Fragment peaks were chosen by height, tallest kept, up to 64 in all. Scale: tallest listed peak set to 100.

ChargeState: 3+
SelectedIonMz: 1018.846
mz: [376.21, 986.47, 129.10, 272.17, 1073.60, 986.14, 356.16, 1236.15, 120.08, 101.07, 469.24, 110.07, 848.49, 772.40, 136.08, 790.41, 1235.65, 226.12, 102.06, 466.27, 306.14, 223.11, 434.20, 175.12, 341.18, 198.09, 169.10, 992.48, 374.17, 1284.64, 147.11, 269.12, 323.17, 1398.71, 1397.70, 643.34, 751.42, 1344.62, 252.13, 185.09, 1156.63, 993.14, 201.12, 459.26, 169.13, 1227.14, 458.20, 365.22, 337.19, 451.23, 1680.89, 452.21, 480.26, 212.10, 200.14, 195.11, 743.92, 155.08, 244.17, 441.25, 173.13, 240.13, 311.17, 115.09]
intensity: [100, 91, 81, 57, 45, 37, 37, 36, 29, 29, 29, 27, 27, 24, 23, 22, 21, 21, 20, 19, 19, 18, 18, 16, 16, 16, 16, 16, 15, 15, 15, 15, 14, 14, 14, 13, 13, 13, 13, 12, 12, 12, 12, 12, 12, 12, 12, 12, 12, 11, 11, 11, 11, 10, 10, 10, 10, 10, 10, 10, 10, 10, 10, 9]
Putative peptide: not identified

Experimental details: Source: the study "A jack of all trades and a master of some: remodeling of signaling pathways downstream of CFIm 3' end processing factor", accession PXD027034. Source organism: Homo sapiens. Sample details: material: cultured cells (cell line). MS used: Q Exactive HF.